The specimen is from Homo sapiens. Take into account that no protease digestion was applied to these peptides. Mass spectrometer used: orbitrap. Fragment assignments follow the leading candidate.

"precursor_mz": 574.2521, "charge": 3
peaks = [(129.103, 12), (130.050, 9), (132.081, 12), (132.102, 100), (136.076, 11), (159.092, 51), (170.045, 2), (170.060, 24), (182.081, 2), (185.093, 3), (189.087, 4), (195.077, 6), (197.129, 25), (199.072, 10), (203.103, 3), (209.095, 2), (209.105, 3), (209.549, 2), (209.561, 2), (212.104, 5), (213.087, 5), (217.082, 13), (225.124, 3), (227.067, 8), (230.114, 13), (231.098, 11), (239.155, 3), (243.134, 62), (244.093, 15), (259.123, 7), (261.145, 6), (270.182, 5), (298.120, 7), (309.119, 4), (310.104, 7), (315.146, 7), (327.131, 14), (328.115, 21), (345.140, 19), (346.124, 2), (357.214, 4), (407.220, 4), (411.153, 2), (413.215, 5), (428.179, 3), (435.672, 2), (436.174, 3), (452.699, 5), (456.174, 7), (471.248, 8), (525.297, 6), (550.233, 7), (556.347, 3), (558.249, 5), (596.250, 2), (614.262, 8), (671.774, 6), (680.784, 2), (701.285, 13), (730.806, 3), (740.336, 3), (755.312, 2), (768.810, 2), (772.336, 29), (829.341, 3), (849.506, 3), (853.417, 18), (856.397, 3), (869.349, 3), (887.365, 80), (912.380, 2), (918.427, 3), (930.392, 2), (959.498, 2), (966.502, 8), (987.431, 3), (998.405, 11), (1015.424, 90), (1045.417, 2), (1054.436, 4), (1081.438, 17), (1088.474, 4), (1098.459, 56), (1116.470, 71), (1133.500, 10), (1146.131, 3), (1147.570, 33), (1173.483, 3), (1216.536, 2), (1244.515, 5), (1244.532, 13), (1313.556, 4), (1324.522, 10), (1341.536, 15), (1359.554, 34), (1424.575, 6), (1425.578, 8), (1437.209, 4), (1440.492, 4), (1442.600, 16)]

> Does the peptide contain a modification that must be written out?
No, nothing to report.

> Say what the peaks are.
y(1) 132.102
y(2) 261.145
b(2) 315.146
b(3) 471.248
b(6) 772.336
b(7) 887.365
b(8) 1015.424
b(9) 1116.470
b(10) 1244.532
b(11) 1359.554
b(12)(2+) 730.806
y(2)-18 243.134
b(2)-17 298.120
b(6)-17 755.312
b(7)-18 869.349
b(7)-17(2+) 435.672
b(8)-17 998.405
b(9)-18 1098.459
b(10)-17(2+) 614.262
b(11)-18 1341.536
b(11)-17(2+) 671.774
b(12)-18 1442.600
a(8) 987.431
a(9) 1088.474
a(10) 1216.536
int. DT-18 199.072
int. TE-28 203.103
int. QT-18 212.104
int. TE-18 213.087
int. DT 217.082
int. QT 230.114
int. TE 231.098
int. DQ 244.093
int. DQT-18 327.131
int. DTE-18 328.115
int. DQT 345.140
int. DTE 346.124
immonium W 159.092

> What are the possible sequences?
- WQRDGEDQTQDTEL 0.99
Likely also present: STEERHLLY [z=2] - y(1) 182.081, b(2) 189.087, b(6) 740.336, b(7) 853.417, y(7) 959.498, b(8) 966.502